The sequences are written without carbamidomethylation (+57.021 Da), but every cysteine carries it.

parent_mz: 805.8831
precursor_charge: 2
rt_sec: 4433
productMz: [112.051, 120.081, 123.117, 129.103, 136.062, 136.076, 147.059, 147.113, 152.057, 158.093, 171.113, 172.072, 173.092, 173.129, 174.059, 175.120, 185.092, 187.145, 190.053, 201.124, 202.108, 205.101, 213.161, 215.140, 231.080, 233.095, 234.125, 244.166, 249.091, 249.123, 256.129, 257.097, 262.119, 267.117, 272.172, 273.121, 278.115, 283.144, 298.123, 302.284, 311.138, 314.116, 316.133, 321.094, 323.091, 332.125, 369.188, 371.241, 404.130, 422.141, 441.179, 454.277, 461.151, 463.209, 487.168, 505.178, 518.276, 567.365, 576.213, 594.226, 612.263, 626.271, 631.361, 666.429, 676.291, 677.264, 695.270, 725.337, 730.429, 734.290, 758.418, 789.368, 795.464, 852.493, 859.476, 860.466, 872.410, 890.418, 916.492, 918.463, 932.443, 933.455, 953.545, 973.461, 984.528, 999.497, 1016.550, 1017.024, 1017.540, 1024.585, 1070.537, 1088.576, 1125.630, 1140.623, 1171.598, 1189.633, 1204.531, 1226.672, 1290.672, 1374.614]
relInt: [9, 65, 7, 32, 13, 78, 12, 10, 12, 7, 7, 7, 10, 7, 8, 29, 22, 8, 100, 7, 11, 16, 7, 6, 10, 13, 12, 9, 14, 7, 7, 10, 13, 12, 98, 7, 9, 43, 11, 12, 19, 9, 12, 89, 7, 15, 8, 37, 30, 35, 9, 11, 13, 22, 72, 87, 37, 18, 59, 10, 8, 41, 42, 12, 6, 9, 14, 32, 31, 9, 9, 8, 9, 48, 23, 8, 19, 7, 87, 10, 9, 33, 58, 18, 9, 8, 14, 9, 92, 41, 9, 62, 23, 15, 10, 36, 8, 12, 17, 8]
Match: (+42.01)-M(+15.99)MTTATGEVIM(+15.99)VPR
Confidence in the match: 0.65
Competing matches: (+42.01)-MM(+15.99)TTATGEVIM(+15.99)VPR (0.35)
These differ only in where the modification sits.
Protein: Ubiquitin conjugating enzyme (Esi_0026_0130, D8LJN5)
Protein positions: 1-14
Taxon: Ectocarpus siliculosus
Precursor neutral mass: 1609.752 Da
Fragment assignments (top candidate):
- 190.053: b1
- 272.172: y2
- 1017.540: y9
- 321.094: b2
- 916.492: y8
- 505.178: b4-H2O
- 1088.576: y10
- 576.213: b5-H2O
- 953.545: y9-CH4SO
- 852.493: y8-CH4SO
- 631.361: y5
- 1024.585: y10-CH4SO
- 371.241: y3
- 518.276: y4
- 1189.633: y11
- 422.141: b3
- 730.429: y6
- 404.130: b3-H2O
- 175.120: y1
- 859.476: y7
- 1125.630: y11-CH4SO
- 567.365: y5-CH4SO
- 1290.672: y12
- 205.101: MT-CO internal
- 695.270: b6
- 233.095: MT internal
- 1226.672: y12-CH4SO
- 666.429: y6-CH4SO
- 454.277: y4-CH4SO
- 257.097: b2-CH4SO
- 173.092: TA internal
- 594.226: b5
- 677.264: b6-H2O
- 734.290: b7-H2O
- 158.093: y1-NH3
- 213.161: VI internal

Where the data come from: Sample from Ectocarpus siliculosus. The sample: strain: Ec32; material: histones from isolated nuclei; extract: acid-extracted histones, SDS-PAGE gel band, protease digest. The protein sample was treated with trypsin for digestion. The fragmentation method was HCD, and the measurements were made on Q Exactive HF-X.